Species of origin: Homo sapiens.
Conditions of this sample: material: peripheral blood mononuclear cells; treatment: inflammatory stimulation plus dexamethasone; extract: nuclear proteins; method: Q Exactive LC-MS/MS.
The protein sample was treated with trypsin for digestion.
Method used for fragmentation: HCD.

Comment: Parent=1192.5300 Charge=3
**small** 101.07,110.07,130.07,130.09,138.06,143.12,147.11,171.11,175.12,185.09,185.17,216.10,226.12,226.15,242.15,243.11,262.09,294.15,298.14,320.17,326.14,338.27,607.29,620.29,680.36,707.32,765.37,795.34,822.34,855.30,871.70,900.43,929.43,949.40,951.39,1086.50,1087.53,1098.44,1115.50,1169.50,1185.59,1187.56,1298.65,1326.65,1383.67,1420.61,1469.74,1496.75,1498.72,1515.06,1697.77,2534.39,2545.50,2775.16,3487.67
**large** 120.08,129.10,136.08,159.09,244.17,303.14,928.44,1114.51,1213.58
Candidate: YRPQYGYWVIGLQN[+0.9840]TC[+57.0215]EYNAFEDSSSSDPK [40%] or YRPQYGYWVIGLQNTC[+57.0215]EYN[+0.9840]AFEDSSSSDPK [25%] or YRPQYGYWVIGLQ[+0.9840]NTC[+57.0215]EYNAFEDSSSSDPK [20%] or YRPQYGYWVIGLQNTC[+57.0215]EYNAFEDSSSSDPK selected as M+1 [10%]
Taxon: Homo sapiens
Neutral mass: 3574.568 Da
Interpreted peaks, assuming the first: 101.07 imm. Q, 120.08 imm. F, 129.10 y1-18, 130.09 y1-17, 136.08 imm. Y, 143.12 int. IG-28, 147.11 y1, 159.09 imm. W, 171.11 int. IG, 226.12 int. PQ, 226.15 y2-18, 242.15 int. LQ, 244.17 y2, 262.09 int. TC[+57.0215], 303.14 b2-17, 320.17 b2, 607.29 b9^2, 620.29 y6, 707.32 y7, 765.37 b6, 822.34 y8, 900.43 a7, 928.44 b7, 951.39 y9, 1098.44 y10, 1114.51 b8, 1169.50 y11, 1213.58 b9, 1326.65 b10, 1383.67 b11, 1496.75 b12, 1697.77 y29-18^2